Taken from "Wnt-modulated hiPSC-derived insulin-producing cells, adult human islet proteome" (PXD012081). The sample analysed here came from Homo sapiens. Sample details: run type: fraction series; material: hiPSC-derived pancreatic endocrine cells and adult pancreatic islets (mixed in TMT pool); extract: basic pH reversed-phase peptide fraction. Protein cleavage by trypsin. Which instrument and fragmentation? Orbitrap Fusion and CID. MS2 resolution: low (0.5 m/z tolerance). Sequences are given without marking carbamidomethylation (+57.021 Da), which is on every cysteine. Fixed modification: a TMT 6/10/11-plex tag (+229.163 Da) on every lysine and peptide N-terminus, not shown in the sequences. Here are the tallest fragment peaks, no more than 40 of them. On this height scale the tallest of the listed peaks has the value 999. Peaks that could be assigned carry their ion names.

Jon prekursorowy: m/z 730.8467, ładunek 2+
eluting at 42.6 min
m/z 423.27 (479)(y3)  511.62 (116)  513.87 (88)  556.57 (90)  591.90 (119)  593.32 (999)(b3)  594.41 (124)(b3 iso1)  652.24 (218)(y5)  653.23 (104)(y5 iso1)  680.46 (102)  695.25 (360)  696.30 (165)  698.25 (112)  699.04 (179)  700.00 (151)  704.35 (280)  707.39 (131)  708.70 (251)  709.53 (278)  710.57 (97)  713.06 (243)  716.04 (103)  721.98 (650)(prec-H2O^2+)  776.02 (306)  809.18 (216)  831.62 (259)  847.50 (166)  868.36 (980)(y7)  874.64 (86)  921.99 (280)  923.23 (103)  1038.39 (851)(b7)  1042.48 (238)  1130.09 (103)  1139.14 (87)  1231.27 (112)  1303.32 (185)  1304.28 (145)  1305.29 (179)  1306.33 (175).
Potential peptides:
- TFDSENDTFR (0.99)
Modifications: only the fixed ones; Elemental formula: C60[13C]4H94N15[15N]O23; Monoisotopic mass: 1459.6782 Da; Backbone bonds with an ion: 3 of 9; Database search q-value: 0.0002; From protein: ER lumen protein-retaining receptor 3 (KDELR3, O43731); Protein positions: 85-94; Measured neutral mass: 1459.679 Da; Order not shown by the fragments: T1-D3, S4-E5, N6-D7, T8-R10